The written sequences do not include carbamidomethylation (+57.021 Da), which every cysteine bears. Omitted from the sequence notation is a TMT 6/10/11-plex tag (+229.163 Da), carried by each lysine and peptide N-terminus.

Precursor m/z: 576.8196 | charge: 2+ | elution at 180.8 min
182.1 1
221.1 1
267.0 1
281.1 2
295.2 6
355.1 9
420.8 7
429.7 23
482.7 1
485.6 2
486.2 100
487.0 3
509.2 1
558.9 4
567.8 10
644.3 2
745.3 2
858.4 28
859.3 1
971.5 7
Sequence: EVGETLLY (almost certain)
Modified residues: only the fixed ones
Theoretical neutral mass: 1151.6277 Da
Share of listed intensity explained: 27%
Source protein: NADPH--cytochrome P450 reductase (Por, P00388)
Termini: one end was not made by the enzyme
Marked peaks: b6 at 858.4; precursor-18^2+ at 567.8; b7 at 971.5; y2 at 295.2; b5 at 745.3; b4 at 644.3; y1 at 182.1; b6 13C at 859.3

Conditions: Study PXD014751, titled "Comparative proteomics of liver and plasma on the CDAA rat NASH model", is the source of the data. The material is from Rattus norvegicus. Recorded for this sample: strain: Han Wistar (RjHan:WI); time: 12 weeks on diet; diet: CDAA and CSAA animals mixed in one TMT plex. Digestion of the proteins employed trypsin. The instrument was Orbitrap Fusion Lumos, and the fragmentation method was CID. Fragment tolerance: 0.5 m/z.